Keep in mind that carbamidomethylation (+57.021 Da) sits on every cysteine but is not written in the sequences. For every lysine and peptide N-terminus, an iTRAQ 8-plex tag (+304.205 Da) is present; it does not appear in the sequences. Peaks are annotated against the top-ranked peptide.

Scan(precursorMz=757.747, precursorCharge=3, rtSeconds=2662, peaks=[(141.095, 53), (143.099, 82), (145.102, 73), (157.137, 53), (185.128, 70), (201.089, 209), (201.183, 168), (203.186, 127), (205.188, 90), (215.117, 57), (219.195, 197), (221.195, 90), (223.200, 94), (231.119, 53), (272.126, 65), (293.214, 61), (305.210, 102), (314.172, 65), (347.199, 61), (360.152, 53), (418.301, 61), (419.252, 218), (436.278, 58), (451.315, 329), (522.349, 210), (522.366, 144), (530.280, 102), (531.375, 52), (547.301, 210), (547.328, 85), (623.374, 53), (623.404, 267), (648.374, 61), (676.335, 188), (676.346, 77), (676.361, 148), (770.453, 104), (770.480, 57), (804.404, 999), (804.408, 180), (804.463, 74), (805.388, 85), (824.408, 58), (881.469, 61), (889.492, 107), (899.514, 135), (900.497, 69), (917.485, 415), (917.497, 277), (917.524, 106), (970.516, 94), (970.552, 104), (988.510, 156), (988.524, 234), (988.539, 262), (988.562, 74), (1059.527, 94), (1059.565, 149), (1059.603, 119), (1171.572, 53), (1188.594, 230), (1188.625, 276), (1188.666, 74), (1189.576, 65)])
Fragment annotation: 451.315 y1, 522.349 y2, 623.404 y3, 770.480 y4, 899.514 y5, 970.552 y6, 419.252 b1, 676.361 b3, 804.408 b4, 917.497 b5, 988.539 b6, 1059.565 b7, 1188.625 b8, 530.280 b2-NH3, 970.516 b6-H2O, 1171.572 b8-NH3, 648.374 a3, 272.126 AAE internal, 314.172 AEL internal, 305.210 cleaved tag
Top candidate: NQEQLAAELAEFTAK
P(correct): 99%
Chemical formula: C86[13C]14H163N25[15N]2O32; Intensity explained: 36%; Cleavages seen: 13 of 14; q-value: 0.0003; Protein: FERM domain-containing protein (RDX, A0ABI7XKC6); Protein's organism: Felis catus; Order not fixed by the main ion series: Q2-E3

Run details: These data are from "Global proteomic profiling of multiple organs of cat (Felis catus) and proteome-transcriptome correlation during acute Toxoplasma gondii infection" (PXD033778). The sample under study is from Felis catus. Sample details: time: 7 days post-infection. Peptides were produced with trypsin as the protease. The experiment used TripleTOF 5600 as its mass spectrometer.